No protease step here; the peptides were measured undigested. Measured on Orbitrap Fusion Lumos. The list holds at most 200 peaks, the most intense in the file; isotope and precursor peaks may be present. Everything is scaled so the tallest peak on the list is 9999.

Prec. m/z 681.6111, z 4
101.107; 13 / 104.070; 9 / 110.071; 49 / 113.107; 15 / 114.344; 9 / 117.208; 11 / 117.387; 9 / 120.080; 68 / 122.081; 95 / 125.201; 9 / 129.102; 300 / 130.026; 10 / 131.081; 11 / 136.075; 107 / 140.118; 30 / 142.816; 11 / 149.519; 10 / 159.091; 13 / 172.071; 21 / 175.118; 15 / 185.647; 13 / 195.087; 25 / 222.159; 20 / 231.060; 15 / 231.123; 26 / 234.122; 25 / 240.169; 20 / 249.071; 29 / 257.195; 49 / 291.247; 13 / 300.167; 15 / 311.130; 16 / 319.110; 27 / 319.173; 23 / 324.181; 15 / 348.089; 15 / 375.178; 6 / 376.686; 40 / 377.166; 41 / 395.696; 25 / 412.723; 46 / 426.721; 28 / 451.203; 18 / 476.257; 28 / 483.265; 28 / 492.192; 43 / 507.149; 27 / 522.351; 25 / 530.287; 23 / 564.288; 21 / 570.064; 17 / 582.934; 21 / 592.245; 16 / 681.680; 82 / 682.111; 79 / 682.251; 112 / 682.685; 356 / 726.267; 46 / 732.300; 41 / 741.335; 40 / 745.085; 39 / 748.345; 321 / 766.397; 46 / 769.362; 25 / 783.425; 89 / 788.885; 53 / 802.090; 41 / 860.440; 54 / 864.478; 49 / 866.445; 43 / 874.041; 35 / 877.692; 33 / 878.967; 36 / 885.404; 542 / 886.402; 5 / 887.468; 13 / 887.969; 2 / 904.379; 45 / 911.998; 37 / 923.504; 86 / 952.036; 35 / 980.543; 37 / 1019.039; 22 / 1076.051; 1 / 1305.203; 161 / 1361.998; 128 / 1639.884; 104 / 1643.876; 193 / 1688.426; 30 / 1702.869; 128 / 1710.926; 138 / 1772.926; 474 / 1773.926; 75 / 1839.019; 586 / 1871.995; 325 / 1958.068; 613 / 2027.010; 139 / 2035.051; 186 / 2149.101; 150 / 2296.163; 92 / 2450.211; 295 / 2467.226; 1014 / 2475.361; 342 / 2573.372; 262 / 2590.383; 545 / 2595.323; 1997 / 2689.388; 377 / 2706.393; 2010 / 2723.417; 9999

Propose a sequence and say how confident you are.
KKGNFNYVEFTRILKHGAKDKDD
Confidence in the match: confident, 99%

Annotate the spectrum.
101.107 = a1, 110.071 = immonium H, 120.080 = immonium F, 129.102 = b2(2+), 136.075 = immonium Y, 231.060 = y2-18, 240.169 = b2-17, 249.071 = y2, 257.195 = b2, 300.167 = int KGN, 377.166 = y3, 426.721 = b7(2+), 476.257 = b8(2+), 492.192 = y4, 748.345 = y7, 885.404 = y8, 886.402 = y8 isotope, 1643.876 = y14, 1710.926 = b14, 1772.926 = y15, 1773.926 = y15 isotope, 1839.019 = b15, 1871.995 = y16, 1958.068 = b16-18, 2035.051 = y17, 2149.101 = y18, 2296.163 = y19, 2450.211 = y21-17, 2467.226 = y21, 2475.361 = b21, 2573.372 = b22-17, 2590.383 = b22, 2595.323 = y22, 2723.417 = p